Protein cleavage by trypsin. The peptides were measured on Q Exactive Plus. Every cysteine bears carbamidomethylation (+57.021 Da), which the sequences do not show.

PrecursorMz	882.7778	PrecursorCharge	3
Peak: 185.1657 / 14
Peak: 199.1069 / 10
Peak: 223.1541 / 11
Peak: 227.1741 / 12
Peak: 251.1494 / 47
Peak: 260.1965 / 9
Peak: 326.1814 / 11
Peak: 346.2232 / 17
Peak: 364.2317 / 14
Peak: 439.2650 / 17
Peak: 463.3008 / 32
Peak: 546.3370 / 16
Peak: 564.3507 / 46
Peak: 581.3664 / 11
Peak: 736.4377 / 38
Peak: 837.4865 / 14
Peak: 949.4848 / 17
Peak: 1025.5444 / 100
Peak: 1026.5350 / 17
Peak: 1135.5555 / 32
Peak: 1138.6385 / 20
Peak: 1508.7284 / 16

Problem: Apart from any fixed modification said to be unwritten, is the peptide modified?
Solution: None to report.

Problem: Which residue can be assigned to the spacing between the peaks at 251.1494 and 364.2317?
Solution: The gap is 113.0823, which matches leucine or isoleucine (L/I), residue mass 113.0841.

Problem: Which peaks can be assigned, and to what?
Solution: y3 +AVH = 326.1814, y4 +I = 439.2650, y7 +PTV = 736.4377, y8 +T = 837.4865, y10 +GM = 1025.5444, y11 +I = 1138.6385, b2 +HL = 251.1494, b3 +I = 364.2317, b4 +V = 463.3008, b5 +T = 564.3507, b9 = 949.4848, b11 +GE = 1135.5555, b14 +QNM = 1508.7284, b3-H2O = 346.2232, b5-H2O = 546.3370, a2 = 223.1541, internal-TP = 199.1069, internal-LI = 227.1741, internal-PTVIAV = 581.3664

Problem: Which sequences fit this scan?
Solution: HLIVTPAGCGEQNMIGMTPTVIAVH, near certain